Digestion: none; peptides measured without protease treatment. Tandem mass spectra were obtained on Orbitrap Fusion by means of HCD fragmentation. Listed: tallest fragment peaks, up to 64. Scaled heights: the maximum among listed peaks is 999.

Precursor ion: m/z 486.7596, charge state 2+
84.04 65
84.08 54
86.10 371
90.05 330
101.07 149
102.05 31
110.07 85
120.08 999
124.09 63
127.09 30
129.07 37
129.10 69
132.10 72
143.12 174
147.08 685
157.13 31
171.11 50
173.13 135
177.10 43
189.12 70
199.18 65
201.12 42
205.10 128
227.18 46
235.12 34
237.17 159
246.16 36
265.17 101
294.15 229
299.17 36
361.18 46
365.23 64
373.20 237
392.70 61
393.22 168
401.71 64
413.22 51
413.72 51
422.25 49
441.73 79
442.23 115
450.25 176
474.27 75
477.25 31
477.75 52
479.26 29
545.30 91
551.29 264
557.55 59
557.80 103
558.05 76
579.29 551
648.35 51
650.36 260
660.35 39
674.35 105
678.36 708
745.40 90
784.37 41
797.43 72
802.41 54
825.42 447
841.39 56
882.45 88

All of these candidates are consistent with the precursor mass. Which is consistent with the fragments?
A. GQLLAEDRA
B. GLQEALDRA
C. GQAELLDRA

GLQEALDRA, labeled B. b and y ions with a match: 6 for A, 11 for B and 5 for C.

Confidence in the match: 99%
Fragment assignments:
- 84.04: E-H2O immonium
- 86.10: L/I immonium
- 90.05: y1
- 101.07: Q immonium
- 102.05: E immonium
- 143.12: a2
- 171.11: b2
- 246.16: y2
- 299.17: b3
- 361.18: y3
- 392.70: y7-H2O^2
- 401.71: y7^2
- 442.23: b8^2
- 474.27: y4
- 545.30: y5
- 674.35: y6
- 802.41: y7